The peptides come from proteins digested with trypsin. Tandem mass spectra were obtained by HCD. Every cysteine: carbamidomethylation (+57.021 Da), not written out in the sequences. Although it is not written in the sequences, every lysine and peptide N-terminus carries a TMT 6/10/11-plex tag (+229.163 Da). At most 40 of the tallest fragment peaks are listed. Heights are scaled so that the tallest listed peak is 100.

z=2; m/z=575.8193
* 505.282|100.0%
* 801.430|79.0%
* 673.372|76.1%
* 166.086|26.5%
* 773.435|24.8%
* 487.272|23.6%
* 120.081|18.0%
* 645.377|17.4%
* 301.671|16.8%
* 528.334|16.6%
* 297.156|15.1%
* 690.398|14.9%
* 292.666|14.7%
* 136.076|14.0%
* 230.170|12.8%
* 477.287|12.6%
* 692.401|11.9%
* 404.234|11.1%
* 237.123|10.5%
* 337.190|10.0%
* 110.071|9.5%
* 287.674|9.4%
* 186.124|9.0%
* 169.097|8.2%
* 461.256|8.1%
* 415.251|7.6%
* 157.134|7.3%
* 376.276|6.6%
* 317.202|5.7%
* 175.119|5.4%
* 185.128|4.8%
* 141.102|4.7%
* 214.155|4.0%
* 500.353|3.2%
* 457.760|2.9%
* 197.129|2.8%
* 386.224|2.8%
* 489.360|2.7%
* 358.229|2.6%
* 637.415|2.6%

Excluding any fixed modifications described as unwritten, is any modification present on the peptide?
No, there is none to report.

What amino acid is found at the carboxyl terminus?
F = phenylalanine.

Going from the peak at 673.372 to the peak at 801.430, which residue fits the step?
The gap amounts to 128.058; the matching residue is glutamine (Q) at residue mass 128.059.

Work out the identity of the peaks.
{"166.09": "y1 +F", "237.12": "y2 +A", "317.20": "b1 +S", "404.23": "b2 +S", "505.28": "b3 +T", "673.37": "b5 +PA", "801.43": "b6 +Q", "386.22": "b2-H2O", "487.27": "b3-H2O", "477.29": "a3", "645.38": "a5", "773.44": "a6", "141.10": "int. PA-CO", "157.13": "int. LA-CO", "169.10": "int. PA", "185.13": "int. LA", "297.16": "int. PAQ", "120.08": "Imm-F", "230.17": "whole tag"}

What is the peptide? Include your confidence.
SSTPAQLAF
Match probability: 0.99